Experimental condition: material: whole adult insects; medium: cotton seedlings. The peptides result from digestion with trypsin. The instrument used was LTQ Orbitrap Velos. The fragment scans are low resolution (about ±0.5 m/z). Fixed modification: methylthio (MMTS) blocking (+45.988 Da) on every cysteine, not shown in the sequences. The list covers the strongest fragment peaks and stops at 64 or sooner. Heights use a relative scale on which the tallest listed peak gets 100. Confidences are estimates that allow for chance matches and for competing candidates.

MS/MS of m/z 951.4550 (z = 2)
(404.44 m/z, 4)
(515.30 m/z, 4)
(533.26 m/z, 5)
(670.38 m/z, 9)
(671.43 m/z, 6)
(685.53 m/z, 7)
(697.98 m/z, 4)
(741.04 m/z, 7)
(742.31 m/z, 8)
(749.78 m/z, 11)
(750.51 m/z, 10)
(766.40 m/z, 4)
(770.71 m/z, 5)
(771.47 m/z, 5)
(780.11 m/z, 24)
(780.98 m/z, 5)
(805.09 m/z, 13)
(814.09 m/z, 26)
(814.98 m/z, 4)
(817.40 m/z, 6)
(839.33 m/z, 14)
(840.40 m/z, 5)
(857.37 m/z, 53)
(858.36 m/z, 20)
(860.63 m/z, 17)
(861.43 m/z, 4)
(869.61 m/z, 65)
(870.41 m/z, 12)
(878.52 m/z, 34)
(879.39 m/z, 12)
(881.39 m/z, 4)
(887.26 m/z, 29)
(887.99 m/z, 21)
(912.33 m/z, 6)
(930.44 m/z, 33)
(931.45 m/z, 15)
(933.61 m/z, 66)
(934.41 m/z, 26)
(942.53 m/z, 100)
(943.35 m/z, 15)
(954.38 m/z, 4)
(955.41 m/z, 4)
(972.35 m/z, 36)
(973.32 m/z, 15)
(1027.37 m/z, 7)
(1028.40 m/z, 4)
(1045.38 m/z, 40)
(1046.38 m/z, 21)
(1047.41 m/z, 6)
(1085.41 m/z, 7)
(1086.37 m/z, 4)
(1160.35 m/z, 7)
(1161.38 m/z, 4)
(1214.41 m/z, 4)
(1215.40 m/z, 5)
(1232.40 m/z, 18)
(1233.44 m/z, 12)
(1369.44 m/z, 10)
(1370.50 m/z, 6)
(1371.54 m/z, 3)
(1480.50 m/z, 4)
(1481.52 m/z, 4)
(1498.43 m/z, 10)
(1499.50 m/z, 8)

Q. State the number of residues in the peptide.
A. 15 amino acid residues.

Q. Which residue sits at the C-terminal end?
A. K, lysine.

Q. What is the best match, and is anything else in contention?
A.
#1 EVDRLEDDLFHEKEK (90%)

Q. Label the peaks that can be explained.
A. 533.26 [y4]; 670.38 [y5 +H]; 817.40 [y6 +F]; 930.44 [y7 +L]; 1045.38 [y8 +D]; 1160.35 [y9 +D]; 780.11 [y12^2 +RLE]; 742.31 [b6]; 857.37 [b7 +D]; 972.35 [b8 +D]; 1085.41 [b9 +L]; 1232.40 [b10 +F]; 1369.44 [b11 +H]; 749.78 [b12^2 +E]; 814.09 [b13^2 +K]; 878.52 [b14^2 +E]; 515.30 [y4-H2O]; 1027.37 [y8-H2O]; 839.33 [b7-H2O]; 954.38 [b8-H2O]; 1214.41 [b10-H2O]; 1215.40 [b10-NH3]; 942.53 [prec-H2O^2]; 858.36 [b7+i]; 931.45 [y7+i]; 973.32 [b8+i]; 1046.38 [y8+i]; 1086.37 [b9+i]; 1161.38 [y9+i]; 1233.44 [b10+i]; 1370.50 [b11+i]

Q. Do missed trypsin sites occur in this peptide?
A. Cleavage was missed after R4 and K13, for a total of 2.

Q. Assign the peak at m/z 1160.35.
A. m/z 1160.35, ion y9, the last 9 residues (DDLFHEKEK), charge 1+.

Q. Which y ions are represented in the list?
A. y4, y5, y6, y7, y8, y9 and y12.

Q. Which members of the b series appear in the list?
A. b6, b7, b8, b9, b10, b11, b12, b13 and b14.